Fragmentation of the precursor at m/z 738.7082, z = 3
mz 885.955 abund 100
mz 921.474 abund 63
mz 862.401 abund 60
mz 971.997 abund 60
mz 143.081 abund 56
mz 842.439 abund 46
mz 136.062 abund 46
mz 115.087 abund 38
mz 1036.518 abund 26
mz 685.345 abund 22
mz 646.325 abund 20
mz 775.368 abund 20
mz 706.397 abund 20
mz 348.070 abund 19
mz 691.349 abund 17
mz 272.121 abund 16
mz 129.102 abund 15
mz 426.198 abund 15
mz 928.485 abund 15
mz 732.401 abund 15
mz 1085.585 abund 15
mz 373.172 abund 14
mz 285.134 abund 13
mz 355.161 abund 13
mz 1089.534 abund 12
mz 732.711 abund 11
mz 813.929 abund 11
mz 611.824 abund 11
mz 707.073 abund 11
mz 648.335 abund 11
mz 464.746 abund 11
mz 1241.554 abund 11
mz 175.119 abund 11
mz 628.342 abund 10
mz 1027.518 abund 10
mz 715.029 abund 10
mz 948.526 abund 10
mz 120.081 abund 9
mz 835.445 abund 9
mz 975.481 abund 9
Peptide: AAETASGYIQHHLQNLTFGR
ID confidence: near certain
PTMs: none; Elemental formula: C97H148N30O30; Precursor mass error: +2.3 ppm; Bonds covered: 13 of 19; Measured neutral mass: 2213.103 Da; Residues whose order the peaks leave open: I9-Q10, Q14-G19
Annotation: a2 115.087, imm. F 120.081, b2 143.081, y1 175.119, b3 272.121, b4-H2O 355.161, b4 373.172, b5-H2O 426.198, y10++ 611.824, y17+++ 648.335, y18+++ 691.349, y19+++ 715.029, y12++ 732.401, y13++ 813.929, y7 835.445, y14++ 842.439, y15++ 885.955, y16++ 921.474, y8 948.526, y17++ 971.997, y18-H2O++ 1027.518, y18++ 1036.518, y9 1085.585

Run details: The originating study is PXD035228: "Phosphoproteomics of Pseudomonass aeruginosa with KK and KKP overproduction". The origin of the sample is Pseudomonas aeruginosa PAO1. Recorded for this sample: strain: PAO1; genotype: overexpression of pfkA-pfkB-pfpC (KKP) from pHERD20T; treatment: L-arabinose induction; medium: LB with ampicillin. The proteins underwent trypsin digestion. Instrument and fragmentation method: Q Exactive HF, HCD.